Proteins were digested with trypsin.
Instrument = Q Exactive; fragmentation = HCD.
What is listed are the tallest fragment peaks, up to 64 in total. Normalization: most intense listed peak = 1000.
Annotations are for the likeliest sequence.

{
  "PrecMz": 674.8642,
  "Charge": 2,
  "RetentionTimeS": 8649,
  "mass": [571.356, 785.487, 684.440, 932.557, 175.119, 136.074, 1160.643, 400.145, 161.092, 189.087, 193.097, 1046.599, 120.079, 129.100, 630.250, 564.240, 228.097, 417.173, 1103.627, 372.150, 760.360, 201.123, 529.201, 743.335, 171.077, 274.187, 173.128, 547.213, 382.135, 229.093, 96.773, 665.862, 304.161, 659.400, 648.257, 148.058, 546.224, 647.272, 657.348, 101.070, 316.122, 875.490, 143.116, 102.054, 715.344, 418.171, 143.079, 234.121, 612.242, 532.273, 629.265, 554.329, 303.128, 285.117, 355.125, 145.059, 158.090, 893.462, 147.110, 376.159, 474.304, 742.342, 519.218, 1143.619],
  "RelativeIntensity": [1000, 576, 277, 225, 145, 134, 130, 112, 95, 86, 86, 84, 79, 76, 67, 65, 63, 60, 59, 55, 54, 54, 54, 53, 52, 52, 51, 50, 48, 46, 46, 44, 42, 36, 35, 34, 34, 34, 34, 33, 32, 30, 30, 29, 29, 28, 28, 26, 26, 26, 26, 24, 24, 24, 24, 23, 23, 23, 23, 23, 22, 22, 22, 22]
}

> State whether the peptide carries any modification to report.
No, nothing to report.

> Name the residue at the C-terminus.
R (arginine).

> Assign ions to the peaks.
immonium F at 120.079; y1-NH3+ at 158.090; a2+ at 161.092; b2-H2O+ at 171.077; int. TV-CO at 173.128; y1+ at 175.119; b2+ at 189.087; int. TV at 201.123; b3-H2O+ at 228.097; int. GGN at 229.093; y2+ at 274.187; b4-H2O+ at 285.117; b4+ at 303.128; int. SGGN at 316.122; int. GGNF at 376.159; b5-NH3+ at 400.145; b5+ at 417.173; y4+ at 474.304; b6-NH3+ at 547.213; y5-NH3+ at 554.329; b6+ at 564.240; y5+ at 571.356; b7-H2O+ at 647.272; b7-NH3+ at 648.257; parent-H2O++ at 665.862; y6+ at 684.440; b8-H2O+ at 760.360; y7+ at 785.487; y8+ at 932.557; y9+ at 1046.599; y10+ at 1103.627; y11-NH3+ at 1143.619; y11+ at 1160.643

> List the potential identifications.
TSGGNFTIPTVVR [99%]

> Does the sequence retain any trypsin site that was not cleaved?
Zero missed sites.

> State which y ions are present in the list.
y1, y2, y4, y5, y6, y7, y8, y9, y10 and y11.

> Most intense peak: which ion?
What appears at m/z 571.356 is y5+, namely the last 5 residues (PTVVR), charge 1+.